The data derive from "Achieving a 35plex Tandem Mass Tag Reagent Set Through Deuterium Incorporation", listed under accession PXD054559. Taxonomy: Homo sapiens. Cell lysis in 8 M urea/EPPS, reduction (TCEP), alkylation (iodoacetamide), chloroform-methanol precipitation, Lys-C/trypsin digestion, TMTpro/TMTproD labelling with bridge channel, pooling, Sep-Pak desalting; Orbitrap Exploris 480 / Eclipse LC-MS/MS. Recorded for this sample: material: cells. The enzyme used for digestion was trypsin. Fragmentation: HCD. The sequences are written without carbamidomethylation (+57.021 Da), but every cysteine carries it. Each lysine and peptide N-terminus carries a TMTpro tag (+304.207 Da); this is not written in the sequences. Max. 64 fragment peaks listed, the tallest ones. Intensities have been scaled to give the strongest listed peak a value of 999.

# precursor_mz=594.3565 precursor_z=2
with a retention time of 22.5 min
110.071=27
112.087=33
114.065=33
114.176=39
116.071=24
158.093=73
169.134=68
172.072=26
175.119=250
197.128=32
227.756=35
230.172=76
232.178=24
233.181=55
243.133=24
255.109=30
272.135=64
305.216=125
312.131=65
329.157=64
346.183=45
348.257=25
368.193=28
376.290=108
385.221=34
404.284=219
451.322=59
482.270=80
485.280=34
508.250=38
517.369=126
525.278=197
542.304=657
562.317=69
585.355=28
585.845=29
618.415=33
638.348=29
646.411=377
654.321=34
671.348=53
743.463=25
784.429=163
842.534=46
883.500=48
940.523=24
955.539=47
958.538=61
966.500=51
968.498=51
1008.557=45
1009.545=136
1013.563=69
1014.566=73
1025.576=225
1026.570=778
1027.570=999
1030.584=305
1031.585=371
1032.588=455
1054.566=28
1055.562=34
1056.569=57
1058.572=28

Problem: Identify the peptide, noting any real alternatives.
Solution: VIEPVGNR 0.99

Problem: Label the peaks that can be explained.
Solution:
175.12: y1
346.18: y3
542.30: y5
671.35: y6
784.43: y7
404.28: b1
517.37: b2
646.41: b3
743.46: b4
842.53: b5
158.09: y1-NH3
272.14: y2-NH3
329.16: y3-NH3
525.28: y5-NH3
654.32: y6-NH3
376.29: a1
618.42: a3
585.36: parent-H2O++
585.85: parent-NH3++
368.19: PVGN internal
112.09: imm(R-NH3)
305.22: cleaved tag

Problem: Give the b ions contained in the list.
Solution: b1, b2, b3, b4 and b5.

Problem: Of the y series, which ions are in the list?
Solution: y1, y3, y5, y6 and y7.

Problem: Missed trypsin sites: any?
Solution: Zero missed sites.

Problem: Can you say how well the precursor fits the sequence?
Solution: Expected m/z 594.3570; deviation -0.9 ppm.